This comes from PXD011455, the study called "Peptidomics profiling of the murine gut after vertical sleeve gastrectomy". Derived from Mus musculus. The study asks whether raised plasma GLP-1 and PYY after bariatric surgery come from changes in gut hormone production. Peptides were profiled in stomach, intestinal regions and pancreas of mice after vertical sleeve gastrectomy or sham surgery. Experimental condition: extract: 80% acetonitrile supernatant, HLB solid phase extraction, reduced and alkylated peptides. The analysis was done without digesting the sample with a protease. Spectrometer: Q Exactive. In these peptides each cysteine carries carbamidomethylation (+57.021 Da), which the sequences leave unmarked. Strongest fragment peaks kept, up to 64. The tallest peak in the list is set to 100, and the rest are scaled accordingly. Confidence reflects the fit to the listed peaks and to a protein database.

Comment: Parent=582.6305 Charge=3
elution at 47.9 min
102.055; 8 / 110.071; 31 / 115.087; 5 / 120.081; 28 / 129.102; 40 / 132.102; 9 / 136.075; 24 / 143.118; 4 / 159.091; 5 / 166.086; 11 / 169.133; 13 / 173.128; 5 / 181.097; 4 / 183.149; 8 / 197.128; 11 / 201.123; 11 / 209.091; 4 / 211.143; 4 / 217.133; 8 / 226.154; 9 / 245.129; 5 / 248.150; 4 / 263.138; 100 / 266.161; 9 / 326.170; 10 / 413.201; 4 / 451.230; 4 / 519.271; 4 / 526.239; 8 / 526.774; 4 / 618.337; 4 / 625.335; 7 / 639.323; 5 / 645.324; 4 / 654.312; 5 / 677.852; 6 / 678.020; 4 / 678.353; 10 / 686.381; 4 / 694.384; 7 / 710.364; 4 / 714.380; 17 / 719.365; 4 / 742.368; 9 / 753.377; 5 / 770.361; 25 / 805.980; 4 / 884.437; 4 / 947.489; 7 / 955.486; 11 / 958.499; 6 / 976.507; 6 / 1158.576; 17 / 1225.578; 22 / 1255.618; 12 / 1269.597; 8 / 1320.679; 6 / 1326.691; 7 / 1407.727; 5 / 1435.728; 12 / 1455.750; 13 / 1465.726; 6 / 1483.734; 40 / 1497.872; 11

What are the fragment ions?
102.06 imm. E, 110.07 imm. H, 120.08 imm. F, 136.08 imm. Y, 166.09 y1, 169.13 int. PV-CO, 197.13 int. PV, 226.15 int. PK, 245.13 y2-H2O, 248.15 b2-H2O, 263.14 y2, 266.16 b2, 326.17 int. PVE, 451.23 y11(3+), 526.24 b4, 677.85 b11(2+), 714.38 int. PKYPVE, 742.37 b12(2+), 770.36 b6, 958.50 y8-H2O, 976.51 y8, 1158.58 b9, 1255.62 b10, 1465.73 b12-H2O, 1483.73 b12

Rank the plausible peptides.
HKEMPFPKYPVEPF - near certain, 98%